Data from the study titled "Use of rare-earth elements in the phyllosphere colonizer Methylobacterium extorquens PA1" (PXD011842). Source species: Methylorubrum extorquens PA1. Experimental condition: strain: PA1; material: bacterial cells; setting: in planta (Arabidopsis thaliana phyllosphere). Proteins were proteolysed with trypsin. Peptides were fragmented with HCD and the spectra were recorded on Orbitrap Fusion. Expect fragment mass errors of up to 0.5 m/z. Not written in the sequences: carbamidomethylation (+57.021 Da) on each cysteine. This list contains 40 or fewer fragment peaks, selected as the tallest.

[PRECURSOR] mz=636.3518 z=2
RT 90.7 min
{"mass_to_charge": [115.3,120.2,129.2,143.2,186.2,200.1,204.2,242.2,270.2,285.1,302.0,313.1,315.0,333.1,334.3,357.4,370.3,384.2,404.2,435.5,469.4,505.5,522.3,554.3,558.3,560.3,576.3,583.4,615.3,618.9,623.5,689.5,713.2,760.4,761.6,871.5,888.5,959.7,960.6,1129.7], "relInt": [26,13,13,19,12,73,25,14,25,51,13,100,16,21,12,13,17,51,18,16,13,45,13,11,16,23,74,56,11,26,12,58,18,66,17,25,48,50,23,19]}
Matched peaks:
204.2	y2 +GK
333.1	y3 +E
404.2	y4 +A
505.5	y5 +T
576.3	y6 +A
689.5	y7 +I
760.4	y8 +A
888.5	y9 +Q
959.7	y10 +A
1129.7	y12 +GL
143.2	b1 +[+43.0058]-V
200.1	b2 +G
313.1	b3 +L
384.2	b4 +A
583.4	b6 +QA
129.2	y1-18
186.2	y2-18
558.3	y6-18
871.5	y9-17
285.1	a3
761.6	y8 M+1
960.6	y10 M+1
Sequences that fit:
1. [+43.0058]-VGLAQAIATAEGK, probability 90%
PTMs: carbamylation on the N-terminus; Elemental formula: C54H94N16O19; Calculated mass: 1270.6881 Da; Mass error: +0.7 ppm; Backbone bonds with an ion: 11 of 12; Neutral mass: 1270.689 Da; Order not fixed by the main ion series: G12-K13